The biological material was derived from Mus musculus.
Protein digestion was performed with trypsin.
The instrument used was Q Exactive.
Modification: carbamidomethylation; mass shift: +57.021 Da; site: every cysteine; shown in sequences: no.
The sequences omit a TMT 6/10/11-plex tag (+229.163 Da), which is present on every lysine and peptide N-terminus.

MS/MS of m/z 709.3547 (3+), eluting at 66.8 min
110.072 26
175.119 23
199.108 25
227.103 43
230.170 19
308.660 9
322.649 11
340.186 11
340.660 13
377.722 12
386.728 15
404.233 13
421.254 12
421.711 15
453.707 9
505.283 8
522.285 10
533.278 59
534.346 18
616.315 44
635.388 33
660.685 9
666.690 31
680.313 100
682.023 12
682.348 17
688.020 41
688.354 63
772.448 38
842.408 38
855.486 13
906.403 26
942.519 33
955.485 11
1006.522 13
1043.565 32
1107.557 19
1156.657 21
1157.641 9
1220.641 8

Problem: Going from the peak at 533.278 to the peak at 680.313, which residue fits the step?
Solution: Observed 147.035, residue mass 147.035, matched to methionine (M) with oxidation.

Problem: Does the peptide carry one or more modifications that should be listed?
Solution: Yes, record oxidation on M4 and oxidation on M10.

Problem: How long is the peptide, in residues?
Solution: It contains 16 residues.

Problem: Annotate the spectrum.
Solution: y1 +R at 175.119, y3 +FV at 421.254, y4 +L at 534.346, y5 +T at 635.388, y6 +H at 772.448, y6(2+) at 386.728, y8 +SM[Oxidation] at 1006.522, y9 +T at 1107.557, y10 +L at 1220.641, b2 +SS at 404.233, b3 +E at 533.278, b4 +M[Oxidation] at 680.313, b6 +PE at 906.403, y6-H2O(2+) at 377.722, y7-CH4SO at 855.486, y8-CH4SO at 942.519, y9-CH4SO at 1043.565, y10-CH4SO at 1156.657, b4-CH4SO at 616.315, b6-CH4SO at 842.408, a3 at 505.283, parent-CH4SO(3+) at 688.020, internal-PE-CO at 199.108, internal-PE at 227.103, internal-PEL at 340.186, imm H at 110.072, cleaved tag at 230.170, parent-CH4SO(3+)+i at 688.354

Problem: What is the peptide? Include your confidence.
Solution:
- SSEM[Oxidation]PELTSM[Oxidation]HTLFVR (99%)